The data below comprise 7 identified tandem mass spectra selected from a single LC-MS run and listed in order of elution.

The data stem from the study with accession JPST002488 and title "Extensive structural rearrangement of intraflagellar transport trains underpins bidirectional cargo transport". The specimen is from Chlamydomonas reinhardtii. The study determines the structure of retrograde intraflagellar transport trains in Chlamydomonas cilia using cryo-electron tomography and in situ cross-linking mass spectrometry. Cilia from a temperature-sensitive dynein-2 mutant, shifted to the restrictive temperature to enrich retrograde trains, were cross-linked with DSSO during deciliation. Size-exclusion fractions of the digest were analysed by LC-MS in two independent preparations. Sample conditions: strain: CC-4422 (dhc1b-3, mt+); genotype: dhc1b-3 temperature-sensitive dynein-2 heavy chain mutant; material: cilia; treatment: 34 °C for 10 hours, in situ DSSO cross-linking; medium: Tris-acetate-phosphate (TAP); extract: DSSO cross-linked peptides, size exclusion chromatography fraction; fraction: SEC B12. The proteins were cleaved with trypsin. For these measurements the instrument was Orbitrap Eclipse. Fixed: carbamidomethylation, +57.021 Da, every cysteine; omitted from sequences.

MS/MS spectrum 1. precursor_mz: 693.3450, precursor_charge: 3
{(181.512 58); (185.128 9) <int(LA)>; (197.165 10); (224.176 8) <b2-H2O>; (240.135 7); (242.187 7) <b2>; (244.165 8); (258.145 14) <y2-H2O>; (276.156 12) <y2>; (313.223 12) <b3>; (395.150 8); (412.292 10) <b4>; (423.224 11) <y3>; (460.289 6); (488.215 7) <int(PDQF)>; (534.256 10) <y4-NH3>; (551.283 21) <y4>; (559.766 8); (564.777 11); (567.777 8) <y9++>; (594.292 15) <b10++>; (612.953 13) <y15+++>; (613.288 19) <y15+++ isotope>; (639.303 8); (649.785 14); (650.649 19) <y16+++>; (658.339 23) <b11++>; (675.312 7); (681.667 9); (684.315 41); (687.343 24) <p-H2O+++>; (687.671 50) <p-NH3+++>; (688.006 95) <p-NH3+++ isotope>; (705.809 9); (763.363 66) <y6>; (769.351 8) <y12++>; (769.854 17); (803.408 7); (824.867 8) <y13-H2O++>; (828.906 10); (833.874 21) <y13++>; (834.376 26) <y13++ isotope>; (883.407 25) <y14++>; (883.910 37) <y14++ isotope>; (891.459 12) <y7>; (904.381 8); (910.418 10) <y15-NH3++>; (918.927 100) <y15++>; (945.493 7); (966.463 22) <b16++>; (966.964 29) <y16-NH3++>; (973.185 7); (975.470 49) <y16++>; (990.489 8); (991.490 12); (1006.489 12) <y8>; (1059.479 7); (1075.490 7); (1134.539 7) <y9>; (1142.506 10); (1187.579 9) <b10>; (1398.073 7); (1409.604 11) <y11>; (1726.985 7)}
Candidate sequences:
  KLAVEKCDQDKPDQFEK (confidence 0.99)
Modified residues: only the fixed ones
Organism: Chlamydomonas reinhardtii
Stretches of unproven order: C7-D8, P12-D13

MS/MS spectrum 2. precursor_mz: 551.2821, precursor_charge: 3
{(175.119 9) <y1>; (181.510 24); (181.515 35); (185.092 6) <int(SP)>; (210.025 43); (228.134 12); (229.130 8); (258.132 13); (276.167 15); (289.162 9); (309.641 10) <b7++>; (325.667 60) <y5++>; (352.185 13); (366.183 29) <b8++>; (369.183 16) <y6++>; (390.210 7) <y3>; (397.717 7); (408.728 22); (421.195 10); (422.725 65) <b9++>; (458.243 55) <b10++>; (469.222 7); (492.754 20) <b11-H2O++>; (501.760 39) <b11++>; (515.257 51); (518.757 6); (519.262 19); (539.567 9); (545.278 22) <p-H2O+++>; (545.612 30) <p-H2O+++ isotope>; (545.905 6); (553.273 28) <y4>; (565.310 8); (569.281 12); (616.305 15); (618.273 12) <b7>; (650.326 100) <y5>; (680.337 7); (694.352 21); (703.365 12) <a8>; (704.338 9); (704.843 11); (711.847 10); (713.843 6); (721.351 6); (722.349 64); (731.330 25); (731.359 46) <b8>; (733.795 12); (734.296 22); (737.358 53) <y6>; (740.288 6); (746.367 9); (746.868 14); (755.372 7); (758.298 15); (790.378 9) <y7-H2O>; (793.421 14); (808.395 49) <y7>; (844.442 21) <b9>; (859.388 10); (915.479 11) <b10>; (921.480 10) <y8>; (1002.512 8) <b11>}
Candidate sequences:
  GAAHHSGLLASPYSQR (confidence 0.99)
Modified residues: none
Organism: Chlamydomonas reinhardtii
Stretches of unproven order: G1-G7, S14-Q15

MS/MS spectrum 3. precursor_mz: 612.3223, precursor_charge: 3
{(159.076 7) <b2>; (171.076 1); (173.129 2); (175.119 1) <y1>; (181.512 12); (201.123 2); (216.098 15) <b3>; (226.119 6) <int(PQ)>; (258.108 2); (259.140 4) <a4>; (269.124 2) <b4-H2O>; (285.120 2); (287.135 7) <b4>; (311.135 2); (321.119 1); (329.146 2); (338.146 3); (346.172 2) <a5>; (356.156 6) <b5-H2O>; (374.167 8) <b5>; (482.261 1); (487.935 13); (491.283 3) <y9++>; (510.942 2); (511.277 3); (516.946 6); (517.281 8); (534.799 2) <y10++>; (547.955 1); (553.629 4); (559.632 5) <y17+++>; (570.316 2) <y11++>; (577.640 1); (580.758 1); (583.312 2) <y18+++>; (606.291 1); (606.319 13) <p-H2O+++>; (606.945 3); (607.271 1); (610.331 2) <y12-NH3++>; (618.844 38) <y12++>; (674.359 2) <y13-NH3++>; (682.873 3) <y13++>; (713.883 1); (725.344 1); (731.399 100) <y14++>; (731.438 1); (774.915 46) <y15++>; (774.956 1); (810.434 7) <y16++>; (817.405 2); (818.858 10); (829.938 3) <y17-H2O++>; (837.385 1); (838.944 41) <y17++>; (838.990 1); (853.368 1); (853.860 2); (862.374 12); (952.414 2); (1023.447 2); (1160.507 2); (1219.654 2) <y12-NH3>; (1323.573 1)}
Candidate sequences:
  SAGASPQPASPSRNPIAAR (confidence 0.99)
Modified residues: none
Organism: Chlamydomonas reinhardtii
Stretches of unproven order: P11-A18

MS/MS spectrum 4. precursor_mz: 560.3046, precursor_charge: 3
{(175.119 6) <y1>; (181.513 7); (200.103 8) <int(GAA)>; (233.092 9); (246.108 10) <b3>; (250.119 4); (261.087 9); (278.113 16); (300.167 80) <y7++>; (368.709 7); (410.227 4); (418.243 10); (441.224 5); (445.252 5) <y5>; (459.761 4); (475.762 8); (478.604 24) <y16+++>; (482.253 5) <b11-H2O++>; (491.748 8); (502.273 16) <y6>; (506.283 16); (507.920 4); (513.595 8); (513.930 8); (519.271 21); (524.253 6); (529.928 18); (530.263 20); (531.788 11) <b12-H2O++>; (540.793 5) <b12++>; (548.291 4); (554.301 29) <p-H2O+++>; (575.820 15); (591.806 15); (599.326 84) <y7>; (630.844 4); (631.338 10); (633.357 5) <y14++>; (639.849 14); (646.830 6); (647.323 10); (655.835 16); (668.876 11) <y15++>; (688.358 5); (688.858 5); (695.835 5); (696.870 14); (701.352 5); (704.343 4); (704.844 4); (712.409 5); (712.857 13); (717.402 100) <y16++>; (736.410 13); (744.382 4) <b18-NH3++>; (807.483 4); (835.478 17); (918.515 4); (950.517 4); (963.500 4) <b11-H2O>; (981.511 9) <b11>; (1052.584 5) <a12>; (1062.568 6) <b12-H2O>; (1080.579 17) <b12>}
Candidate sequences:
  SGTPAVRPGSAVPGGAAAR (confidence 0.90)
Modified residues: none
Organism: Chlamydomonas reinhardtii
Stretches of unproven order: S1-T3, V6-A11, G15-A18

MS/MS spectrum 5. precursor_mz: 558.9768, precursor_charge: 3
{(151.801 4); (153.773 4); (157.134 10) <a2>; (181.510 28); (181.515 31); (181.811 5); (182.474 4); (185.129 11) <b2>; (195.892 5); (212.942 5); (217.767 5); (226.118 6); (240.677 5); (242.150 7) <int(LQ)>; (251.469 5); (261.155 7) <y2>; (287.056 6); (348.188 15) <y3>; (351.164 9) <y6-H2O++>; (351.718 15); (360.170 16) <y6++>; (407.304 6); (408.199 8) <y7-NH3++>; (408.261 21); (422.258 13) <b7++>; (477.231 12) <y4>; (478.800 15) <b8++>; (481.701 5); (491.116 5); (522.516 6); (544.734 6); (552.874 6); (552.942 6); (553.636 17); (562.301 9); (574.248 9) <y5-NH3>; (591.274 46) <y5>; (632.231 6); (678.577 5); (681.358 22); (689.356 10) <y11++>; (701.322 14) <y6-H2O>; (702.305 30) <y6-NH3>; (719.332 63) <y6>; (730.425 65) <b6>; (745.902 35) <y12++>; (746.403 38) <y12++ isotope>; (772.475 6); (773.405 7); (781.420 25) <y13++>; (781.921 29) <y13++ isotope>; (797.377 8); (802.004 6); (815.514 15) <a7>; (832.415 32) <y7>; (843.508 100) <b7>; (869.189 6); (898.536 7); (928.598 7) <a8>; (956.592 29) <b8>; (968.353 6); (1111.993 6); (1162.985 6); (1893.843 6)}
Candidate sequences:
  IALREFLLQNESNK (confidence 0.99)
Modified residues: none
Organism: Chlamydomonas reinhardtii
Stretches of unproven order: R4-F6, N13-K14

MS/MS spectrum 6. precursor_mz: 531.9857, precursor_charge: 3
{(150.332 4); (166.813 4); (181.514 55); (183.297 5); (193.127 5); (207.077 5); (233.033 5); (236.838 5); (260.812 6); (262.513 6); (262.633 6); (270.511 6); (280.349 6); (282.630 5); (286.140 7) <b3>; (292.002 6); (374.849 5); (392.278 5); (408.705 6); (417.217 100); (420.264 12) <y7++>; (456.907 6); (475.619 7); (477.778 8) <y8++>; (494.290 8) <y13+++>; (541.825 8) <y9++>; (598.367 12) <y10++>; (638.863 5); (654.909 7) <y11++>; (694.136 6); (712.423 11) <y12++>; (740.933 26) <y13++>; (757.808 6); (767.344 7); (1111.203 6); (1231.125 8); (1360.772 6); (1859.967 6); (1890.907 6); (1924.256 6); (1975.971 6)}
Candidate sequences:
  LGDILKDILGRQPR (confidence 0.99)
Modified residues: none
Organism: Chlamydomonas reinhardtii
Stretches of unproven order: I8-R14

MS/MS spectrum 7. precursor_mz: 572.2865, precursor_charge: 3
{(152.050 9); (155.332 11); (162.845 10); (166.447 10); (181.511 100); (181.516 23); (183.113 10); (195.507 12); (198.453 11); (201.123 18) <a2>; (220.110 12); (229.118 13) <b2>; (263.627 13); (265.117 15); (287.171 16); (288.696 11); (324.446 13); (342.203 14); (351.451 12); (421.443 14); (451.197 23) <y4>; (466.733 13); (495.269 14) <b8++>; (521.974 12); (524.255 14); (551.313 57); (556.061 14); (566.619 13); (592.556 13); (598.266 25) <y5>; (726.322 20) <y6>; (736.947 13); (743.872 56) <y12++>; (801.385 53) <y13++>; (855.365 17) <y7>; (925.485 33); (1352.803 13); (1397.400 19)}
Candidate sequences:
  IDYNKLLEQFGCSK (confidence 0.90)
Modified residues: only the fixed ones
Organism: Chlamydomonas reinhardtii
Stretches of unproven order: Y3-L7, G11-K14